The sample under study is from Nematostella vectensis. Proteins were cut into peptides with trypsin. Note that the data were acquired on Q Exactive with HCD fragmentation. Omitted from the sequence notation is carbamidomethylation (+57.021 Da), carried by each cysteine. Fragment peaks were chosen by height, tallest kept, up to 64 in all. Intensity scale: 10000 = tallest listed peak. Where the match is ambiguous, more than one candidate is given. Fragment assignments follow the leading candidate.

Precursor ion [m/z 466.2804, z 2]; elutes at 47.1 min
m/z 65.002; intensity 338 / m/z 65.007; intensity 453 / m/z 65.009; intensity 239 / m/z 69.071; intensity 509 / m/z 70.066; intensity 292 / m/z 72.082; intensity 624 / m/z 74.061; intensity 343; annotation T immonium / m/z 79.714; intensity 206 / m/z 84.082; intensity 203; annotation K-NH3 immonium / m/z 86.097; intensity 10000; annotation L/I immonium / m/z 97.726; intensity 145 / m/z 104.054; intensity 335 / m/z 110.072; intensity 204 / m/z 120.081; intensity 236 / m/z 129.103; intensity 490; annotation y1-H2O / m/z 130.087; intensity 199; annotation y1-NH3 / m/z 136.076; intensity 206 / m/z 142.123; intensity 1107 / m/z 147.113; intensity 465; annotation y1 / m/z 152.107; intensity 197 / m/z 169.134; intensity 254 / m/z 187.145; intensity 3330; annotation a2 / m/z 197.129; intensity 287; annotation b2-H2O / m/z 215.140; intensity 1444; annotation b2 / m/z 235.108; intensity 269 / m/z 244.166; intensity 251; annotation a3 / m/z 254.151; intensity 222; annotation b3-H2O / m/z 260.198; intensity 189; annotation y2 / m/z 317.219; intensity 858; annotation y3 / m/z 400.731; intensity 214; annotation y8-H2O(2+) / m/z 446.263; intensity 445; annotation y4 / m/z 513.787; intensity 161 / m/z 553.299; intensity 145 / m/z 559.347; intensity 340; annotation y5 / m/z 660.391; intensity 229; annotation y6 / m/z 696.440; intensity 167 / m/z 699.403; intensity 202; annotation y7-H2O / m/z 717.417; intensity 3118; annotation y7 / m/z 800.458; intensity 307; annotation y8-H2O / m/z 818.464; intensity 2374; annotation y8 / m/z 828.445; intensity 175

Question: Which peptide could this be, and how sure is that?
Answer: ITGTIEGLK
Conf.: very strong
Next best: none found

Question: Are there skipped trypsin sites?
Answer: No missed cleavages.

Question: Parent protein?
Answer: Superoxide dismutase [Cu-Zn] (NEMVEDRAFT_v1g165732, A7S2P2), residues 32 to 40.

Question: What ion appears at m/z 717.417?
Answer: m/z 717.417 = y7; the last 7 residues (GTIEGLK), charge 1+.

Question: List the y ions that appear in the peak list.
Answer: y1, y2, y3, y4, y5, y6, y7 and y8.